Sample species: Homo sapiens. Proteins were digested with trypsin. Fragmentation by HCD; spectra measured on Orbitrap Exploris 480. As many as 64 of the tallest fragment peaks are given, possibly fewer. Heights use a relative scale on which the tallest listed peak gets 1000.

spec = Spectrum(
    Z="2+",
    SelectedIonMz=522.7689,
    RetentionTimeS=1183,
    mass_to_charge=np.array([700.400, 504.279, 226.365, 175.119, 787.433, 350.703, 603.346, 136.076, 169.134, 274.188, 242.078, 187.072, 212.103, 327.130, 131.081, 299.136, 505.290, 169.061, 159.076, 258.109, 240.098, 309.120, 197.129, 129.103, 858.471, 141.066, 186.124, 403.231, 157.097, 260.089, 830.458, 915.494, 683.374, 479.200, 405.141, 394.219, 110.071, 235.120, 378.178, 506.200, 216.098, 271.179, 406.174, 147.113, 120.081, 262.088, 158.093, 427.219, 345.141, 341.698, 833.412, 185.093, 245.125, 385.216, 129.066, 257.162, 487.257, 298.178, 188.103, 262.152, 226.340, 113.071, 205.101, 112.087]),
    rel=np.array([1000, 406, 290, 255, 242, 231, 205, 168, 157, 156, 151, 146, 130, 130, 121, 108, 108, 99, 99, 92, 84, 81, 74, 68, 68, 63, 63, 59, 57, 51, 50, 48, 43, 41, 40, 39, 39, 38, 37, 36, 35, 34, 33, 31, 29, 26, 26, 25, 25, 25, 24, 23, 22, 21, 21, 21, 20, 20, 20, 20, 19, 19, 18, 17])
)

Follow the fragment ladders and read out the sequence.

The precursor's neutral mass is 1043.523 Da, given m/z 522.7689 and charge 2+.

The y ions, taken from the C-terminus, build up from water plus a proton (19.018):
y1 175.119: +156.101 = R
y2 274.188: +99.069 = V
y3 403.231: +129.043 = E
y4 504.279: +101.048 = T
y5 603.346: +99.067 = V
y6 700.400: +97.054 = P
y7 787.433: +87.033 = S
y8 858.471: +71.038 = A
y9 915.494: +57.023 = G
Gap from the last y ion to MH+: 129.04 = E

With a proton (1.007) as the starting point, the b ladder from the N-terminus reads:
b ion 187.072: +186.065 = tentatively W, or A + D, or E + G, order unknown
b ion 258.109: +71.037 = A
b ion 345.141: +87.032 = S

The matched sequence, EGASPVTEVR, has a theoretical mass of 1043.525 Da.

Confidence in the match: 99%
Peak identities:
- imm. R-NH3, 112.087
- GA internal, 129.066
- SP-CO internal, 157.097
- y1-NH3, 158.093
- a2, 159.076
- b2-H2O, 169.061
- PV-CO internal, 169.134
- y1, 175.119
- SP internal, 185.093
- b2, 187.072
- PV internal, 197.129
- GAS internal, 216.098
- b3-H2O, 240.098
- y2-NH3, 257.162
- b3, 258.109
- y2, 274.188
- PVT internal, 298.178
- b4-H2O, 327.130
- y6-H2O(2+), 341.698
- b4, 345.141
- y6(2+), 350.703
- y3-H2O, 385.216
- y7(2+), 394.219
- y3, 403.231
- PVTE internal, 427.219
- y4-NH3, 487.257
- y4, 504.279
- y5, 603.346
- y6-NH3, 683.374
- y6, 700.400
- y7, 787.433
- y8, 858.471
- y9, 915.494